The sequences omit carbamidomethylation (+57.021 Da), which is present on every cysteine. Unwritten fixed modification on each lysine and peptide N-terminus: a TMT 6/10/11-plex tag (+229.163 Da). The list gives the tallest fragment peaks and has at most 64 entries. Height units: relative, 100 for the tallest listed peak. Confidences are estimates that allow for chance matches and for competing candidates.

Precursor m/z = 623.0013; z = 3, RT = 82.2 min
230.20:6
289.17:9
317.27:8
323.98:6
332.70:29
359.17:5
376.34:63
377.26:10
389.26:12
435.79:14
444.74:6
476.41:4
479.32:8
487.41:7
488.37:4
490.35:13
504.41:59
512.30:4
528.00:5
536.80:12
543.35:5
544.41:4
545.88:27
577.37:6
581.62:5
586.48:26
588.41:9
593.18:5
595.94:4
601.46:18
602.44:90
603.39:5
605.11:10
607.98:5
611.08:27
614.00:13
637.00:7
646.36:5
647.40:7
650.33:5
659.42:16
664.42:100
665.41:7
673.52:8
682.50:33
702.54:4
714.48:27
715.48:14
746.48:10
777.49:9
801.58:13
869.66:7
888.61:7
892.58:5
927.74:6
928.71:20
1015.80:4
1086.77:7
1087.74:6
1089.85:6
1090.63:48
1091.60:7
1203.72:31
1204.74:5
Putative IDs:
1. EEILSSSDICQK | 99%
Share of listed intensity explained: 72%
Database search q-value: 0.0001
Source protein: Mismatch repair endonuclease PMS2 (PMS2, P54278)
Protein's organism: Homo sapiens
Fragment matches: 664.42 is y3; 602.44 is b9^2; 376.34 is y1; 504.41 is y2; 1090.63 is b8; 682.50 is b10^2; 1203.72 is b9; 332.70 is y3^2; 545.88 is b8^2; 714.48 is b4; 601.46 is b3; 435.79 is b6-H2O^2; 715.48 is b4 iso1; 801.58 is b5; 490.35 is y6^2; 389.26 is y4^2; 536.80 is b8-H2O^2; 377.26 is y1 iso1; 777.49 is y4; 673.52 is b10-H2O^2; 479.32 is b7-H2O^2; 647.40 is y3-NH3; 487.41 is y2-NH3; 888.61 is b6; 1091.60 is b8 iso1; 665.41 is y3 iso1; 444.74 is b6^2; 577.37 is y8^2; 892.58 is y5; 1204.74 is b9 iso1; 646.36 is y3-H2O

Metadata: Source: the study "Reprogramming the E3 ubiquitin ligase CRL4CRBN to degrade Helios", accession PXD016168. Organism(s): Homo sapiens. Sample details: run type: fraction series; strain: Jurkat; material: cells; health: T-cell acute lymphoblastic leukemia cell line; time: 4 hours; tmt channels: vehicle (DMSO) x3, ALV1 1 µM, ALV2 1 µM; fraction: 17. Protease for the digest: trypsin. The peptide ions were fragmented by CID; the mass spectrometer was Orbitrap Fusion Lumos. Expect fragment mass errors of up to 0.5 m/z.